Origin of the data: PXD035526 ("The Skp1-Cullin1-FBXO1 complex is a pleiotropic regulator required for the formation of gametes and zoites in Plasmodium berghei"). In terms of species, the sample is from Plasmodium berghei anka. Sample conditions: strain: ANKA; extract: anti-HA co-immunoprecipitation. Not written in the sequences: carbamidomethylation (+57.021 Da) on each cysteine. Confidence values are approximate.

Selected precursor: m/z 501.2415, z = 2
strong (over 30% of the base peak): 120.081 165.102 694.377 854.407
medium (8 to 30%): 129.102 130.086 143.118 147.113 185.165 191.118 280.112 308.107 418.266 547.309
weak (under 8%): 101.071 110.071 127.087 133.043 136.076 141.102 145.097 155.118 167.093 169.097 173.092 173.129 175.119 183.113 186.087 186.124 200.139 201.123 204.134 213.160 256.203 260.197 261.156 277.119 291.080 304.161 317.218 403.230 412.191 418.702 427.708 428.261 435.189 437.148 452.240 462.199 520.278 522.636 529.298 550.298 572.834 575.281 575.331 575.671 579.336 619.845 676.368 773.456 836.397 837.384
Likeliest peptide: FCFETGIK (99%)
PTMs: only the fixed ones; Chemical formula: C46H68N10O13S; Matched intensity: 61%; Cleavages seen: 7 of 7; Observed mass: 1000.468 Da; Residues the ladder does not order: none
Matched peaks:
147.113 y1 +K
260.197 y2 +I
317.218 y3 +G
418.266 y4 +T
547.309 y5 +E
694.377 y6 +F
854.407 y7 +C
427.708 y7++
308.107 b2 +FC
129.102 y1-H2O
130.086 y1-NH3
201.123 y4-NH3++
529.298 y5-H2O
676.368 y6-H2O
836.397 y7-H2O
418.702 y7-H2O++
280.112 a2
277.119 int FE
435.189 int FETG
437.148 int CFE
120.081 imm. F
133.043 imm. C(cam)